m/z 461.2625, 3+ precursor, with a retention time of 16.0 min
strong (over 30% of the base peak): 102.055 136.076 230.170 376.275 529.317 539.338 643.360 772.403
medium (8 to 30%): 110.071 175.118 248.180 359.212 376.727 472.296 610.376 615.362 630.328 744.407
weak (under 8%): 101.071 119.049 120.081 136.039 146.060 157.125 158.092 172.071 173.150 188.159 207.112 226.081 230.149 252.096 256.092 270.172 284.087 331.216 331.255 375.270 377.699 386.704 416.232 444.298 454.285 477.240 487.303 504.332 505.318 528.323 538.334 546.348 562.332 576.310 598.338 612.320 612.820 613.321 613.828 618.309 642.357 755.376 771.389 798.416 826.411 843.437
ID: [+229.1629]-ELGNEAYK[+229.1629] [99%]
PTMs: a TMT 6/10/11-plex tag on the N-terminus and a TMT 6/10/11-plex tag on K8
Elemental formula: C56[13C]8H102N12[15N]2O19
Precursor error: +0.1 ppm
Source protein: Stress-induced-phosphoprotein 1 (STIP1, A0A8V0X7X7)
Taxon: Gallus gallus
Annotated peaks:
- 102.06: immonium E
- 136.08: immonium Y
- 172.07: int GN
- 230.17: cleaved tag
- 270.17: y2 2+
- 331.22: a1
- 359.21: b1
- 376.28: y1
- 444.30: a2
- 454.29: b2-H2O
- 472.30: b2
- 529.32: b3
- 539.34: y2
- 610.38: y3
- 615.36: a4
- 643.36: b4
- 744.41: a5
- 755.38: b5-NH3
- 772.40: b5
- 826.41: b6-NH3
- 843.44: b6

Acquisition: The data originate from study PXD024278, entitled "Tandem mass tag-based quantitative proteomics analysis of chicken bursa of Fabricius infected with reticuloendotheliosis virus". Species sampled: Gallus gallus. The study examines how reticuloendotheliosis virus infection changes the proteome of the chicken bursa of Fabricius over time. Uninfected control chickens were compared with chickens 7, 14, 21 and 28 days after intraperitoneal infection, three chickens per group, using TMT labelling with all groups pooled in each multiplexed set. The sample: strain: specific-pathogen-free chicken; material: bursa of Fabricius; fraction: 5. The digest was prepared with trypsin. Acquired on Q Exactive Plus with HCD.